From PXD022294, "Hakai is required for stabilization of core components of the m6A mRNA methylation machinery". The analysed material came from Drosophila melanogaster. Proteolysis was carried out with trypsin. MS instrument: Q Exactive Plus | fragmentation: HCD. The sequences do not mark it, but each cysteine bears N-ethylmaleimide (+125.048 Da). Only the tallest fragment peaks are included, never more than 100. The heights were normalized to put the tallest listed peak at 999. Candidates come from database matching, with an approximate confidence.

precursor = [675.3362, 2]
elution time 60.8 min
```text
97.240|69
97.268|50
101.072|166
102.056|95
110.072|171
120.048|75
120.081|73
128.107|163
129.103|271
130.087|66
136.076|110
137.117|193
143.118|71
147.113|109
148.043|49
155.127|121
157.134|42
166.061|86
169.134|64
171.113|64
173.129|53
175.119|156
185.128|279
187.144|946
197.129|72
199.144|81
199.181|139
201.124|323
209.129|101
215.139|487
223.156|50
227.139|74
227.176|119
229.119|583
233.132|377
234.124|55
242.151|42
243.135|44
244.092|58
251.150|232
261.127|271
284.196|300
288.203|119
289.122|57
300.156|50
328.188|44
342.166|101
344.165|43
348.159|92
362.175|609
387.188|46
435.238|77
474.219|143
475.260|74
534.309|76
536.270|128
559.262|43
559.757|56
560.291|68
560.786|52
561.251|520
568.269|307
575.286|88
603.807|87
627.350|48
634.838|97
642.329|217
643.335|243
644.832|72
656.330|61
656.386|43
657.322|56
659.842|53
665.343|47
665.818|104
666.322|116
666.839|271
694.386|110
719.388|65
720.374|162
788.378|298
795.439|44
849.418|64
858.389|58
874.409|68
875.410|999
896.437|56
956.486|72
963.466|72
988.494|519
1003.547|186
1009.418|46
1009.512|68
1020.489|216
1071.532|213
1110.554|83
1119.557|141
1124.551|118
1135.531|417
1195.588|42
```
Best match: TIM(+15.99)ISNISSSDR(+10.01) (99%)
Mods: oxidation on M3 and a heavy SILAC label on R12 | Error: +3.4 ppm | Intensity explained: 50% | Backbone bonds with an ion: 9 of 11 | Neutral mass: 1348.658 Da | Order taken from the database: T1-I2, N6-I7
Labelled peaks: {"185.128": "y1", "300.156": "y2", "387.188": "y3", "474.219": "y4", "561.251": "y5", "788.378": "y7", "875.410": "y8", "988.494": "y9", "1135.531": "y10", "568.269": "y10++", "215.139": "b2", "362.175": "b3", "475.260": "b4", "656.330": "y6-H2O", "858.389": "y8-NH3", "1071.532": "y10-CH4SO", "536.270": "y10-CH4SO++", "559.262": "y10-H2O++", "559.757": "y10-NH3++", "197.129": "b2-H2O", "344.165": "b3-H2O", "187.144": "a2", "643.335": "parent-CH4SO++", "173.129": "IS-CO internal", "201.124": "IS internal", "233.132": "IM(+15.99)-CO internal", "261.127": "IM(+15.99) internal", "348.159": "M(+15.99)IS internal"}